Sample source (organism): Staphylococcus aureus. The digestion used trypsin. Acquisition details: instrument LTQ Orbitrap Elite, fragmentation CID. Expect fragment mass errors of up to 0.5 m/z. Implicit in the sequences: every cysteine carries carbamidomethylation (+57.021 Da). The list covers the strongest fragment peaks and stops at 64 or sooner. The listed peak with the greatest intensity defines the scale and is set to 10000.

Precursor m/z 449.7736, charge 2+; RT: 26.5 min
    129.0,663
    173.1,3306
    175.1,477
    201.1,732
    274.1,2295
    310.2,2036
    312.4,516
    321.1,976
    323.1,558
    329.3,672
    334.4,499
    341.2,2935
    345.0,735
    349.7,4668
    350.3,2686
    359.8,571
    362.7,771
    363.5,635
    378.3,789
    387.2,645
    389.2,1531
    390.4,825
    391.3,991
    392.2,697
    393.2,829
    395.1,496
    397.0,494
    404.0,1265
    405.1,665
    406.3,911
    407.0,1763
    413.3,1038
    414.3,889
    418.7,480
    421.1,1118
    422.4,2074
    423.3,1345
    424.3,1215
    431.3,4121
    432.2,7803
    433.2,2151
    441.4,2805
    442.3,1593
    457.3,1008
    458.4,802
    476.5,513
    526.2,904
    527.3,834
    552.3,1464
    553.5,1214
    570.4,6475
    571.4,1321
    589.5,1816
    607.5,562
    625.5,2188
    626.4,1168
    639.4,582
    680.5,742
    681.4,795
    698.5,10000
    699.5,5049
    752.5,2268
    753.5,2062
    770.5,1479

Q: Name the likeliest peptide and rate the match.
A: SLKLFYK - high, 85%; alternatively LSKFIYK - very low, 5%
Different peptides fit this precursor.

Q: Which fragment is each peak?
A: 173.1 [a2]; 201.1 [b2]; 310.2 [y2]; 312.4 [b3-NH3]; 329.3 [b3]; 349.7 [y5 2+]; 406.3 [y6 2+]; 457.3 [y3]; 570.4 [y4]; 589.5 [b5]; 680.5 [y5-H2O]; 681.4 [y5-NH3]; 698.5 [y5]; 699.5 [y5 13C]; 752.5 [b6]

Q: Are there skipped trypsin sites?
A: n = 1; after K3.

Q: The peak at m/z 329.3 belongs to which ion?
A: That's b3 at m/z 329.3, in other words the first 3 residues (SLK), charge 1+.

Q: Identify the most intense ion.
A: Ion: y5. m/z: 698.5. Corresponds to the last 5 residues (KLFYK), charge 1+.

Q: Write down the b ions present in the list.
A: b2, b3, b5 and b6.